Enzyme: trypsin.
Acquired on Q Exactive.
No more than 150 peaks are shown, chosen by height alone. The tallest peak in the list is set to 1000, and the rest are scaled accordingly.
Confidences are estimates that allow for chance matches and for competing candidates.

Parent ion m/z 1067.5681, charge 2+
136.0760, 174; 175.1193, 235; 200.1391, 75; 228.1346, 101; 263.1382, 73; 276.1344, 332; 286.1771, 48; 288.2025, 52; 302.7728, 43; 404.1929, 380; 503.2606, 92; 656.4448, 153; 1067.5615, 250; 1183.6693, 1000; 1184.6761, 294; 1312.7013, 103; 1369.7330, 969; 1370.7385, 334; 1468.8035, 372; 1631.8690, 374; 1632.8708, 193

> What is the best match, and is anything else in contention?
FQQVYVGEPSVEDAIAILR [very high, 99%]

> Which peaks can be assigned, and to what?
y1 175.1193 | y2 288.2025 | y6 656.4448 | y11 1183.6693 | y12 1312.7013 | y13 1369.7330 | y14 1468.8035 | y15 1631.8690 | b2 276.1344 | b3 404.1929 | b4 503.2606 | prec^2 1067.5615 | int QV-CO 200.1391 | int QV 228.1346 | int VY 263.1382 | imm. Y 136.0760 | y11 isotope 1184.6761 | y13 isotope 1370.7385 | y15 isotope 1632.8708

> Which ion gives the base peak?
Peak m/z 1183.6693 -> y11: the last 11 residues (PSVEDAIAILR), charge 1+.

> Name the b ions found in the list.
b2, b3 and b4.

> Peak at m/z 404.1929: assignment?
Assignment for m/z 404.1929: b3, i.e. the first 3 residues (FQQ), charge 1+.

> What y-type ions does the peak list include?
y1, y2, y6, y11, y12, y13, y14 and y15.